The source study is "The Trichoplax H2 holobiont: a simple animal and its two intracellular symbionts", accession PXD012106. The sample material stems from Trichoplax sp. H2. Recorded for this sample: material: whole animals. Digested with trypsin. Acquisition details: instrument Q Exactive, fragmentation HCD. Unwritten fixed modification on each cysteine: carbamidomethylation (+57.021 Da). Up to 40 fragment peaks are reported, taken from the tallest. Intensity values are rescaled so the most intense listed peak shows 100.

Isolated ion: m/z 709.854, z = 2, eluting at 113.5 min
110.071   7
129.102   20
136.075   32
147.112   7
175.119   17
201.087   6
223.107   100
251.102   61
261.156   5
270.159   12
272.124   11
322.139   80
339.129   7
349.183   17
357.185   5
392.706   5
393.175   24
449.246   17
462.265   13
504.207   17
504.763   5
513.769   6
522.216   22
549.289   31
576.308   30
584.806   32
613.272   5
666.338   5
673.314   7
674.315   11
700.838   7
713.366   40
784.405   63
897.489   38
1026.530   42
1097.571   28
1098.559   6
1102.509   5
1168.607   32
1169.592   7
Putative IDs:
1. SYAAEIAHNISSR: 0.99
Matched intensity: 89% | Bonds covered: 11 of 12 | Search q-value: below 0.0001 | Source protein: 60S ribosomal protein L32 (TRIADDRAFT_36930, B3RKJ8) | Protein positions: 92-104 | Precursor neutral mass: 1417.693 Da | Residues the ladder does not order: none
What each peak is:
110.071 → immonium H
136.075 → immonium Y
175.119 → y(1)
201.087 → AE internal
223.107 → a(2)
251.102 → b(2)
272.124 → AAE internal
322.139 → b(3)
349.183 → y(3)
357.185 → y(6)++
392.706 → y(7)++
393.175 → b(4)
449.246 → y(8)++
462.265 → y(4)
504.207 → b(5)-H2O
504.763 → y(9)-H2O++
513.769 → y(9)++
522.216 → b(5)
549.289 → y(10)++
576.308 → y(5)
584.806 → y(11)++
666.338 → y(12)++
713.366 → y(6)
784.405 → y(7)
897.489 → y(8)
1026.530 → y(9)
1097.571 → y(10)
1168.607 → y(11)